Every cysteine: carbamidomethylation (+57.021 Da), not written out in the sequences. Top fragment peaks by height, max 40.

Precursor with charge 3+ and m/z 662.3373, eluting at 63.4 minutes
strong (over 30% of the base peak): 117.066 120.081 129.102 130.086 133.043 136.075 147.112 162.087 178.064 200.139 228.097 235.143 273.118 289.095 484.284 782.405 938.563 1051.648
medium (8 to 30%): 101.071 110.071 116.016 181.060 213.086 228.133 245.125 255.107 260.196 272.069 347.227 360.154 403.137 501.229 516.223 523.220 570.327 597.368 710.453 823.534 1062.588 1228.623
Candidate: CQNILQGNFKPDFYLK (very high, 99%)
PTMs: only the fixed ones
Molecular formula: C91H137N23O25S
Precursor error: +1.2 ppm
Explained intensity: 43%
Bonds covered: 8 of 15
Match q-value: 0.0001
Protein match: Cytokine-like nuclear factor N-PAC (GLYR1, Q49A26)
Protein positions: 486-501
Organism: Homo sapiens
Residues the ladder does not order: C1-Q2, L5-Q6, G7-K10, P11-D12, F13-Y14
Explained peaks: 101.071 imm. Q | 120.081 imm. F | 129.102 y1-H2O | 130.086 y1-NH3 | 133.043 a1 | 136.075 imm. Y | 147.112 y1 | 260.196 y2 | 272.069 b2-NH3 | 289.095 b2 | 360.154 int(PDF) | 403.137 b3 | 516.223 b4 | 523.220 int(PDFY) | 570.327 y4 | 782.405 y6 | 1228.623 y10

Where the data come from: The sample was obtained from Homo sapiens. SILAC-labelled 293T nuclear extract; pull-down with biotinylated H2A or H2AK119ub1 mononucleosomes on streptavidin beads; light and heavy eluates combined, in-gel digested; nano-LC-MS/MS on Easy nLC 1000 with Q Exactive. Conditions of this sample: strain: HEK293T; material: nuclear extract pull-down; extract: mononucleosome pull-down, in-gel digest; bait: H2AK119ub1 mononucleosome and unmodified H2A mononucleosome mixed. The proteins were cleaved with trypsin. Spectra were acquired by HCD fragmentation; the instrument was Q Exactive.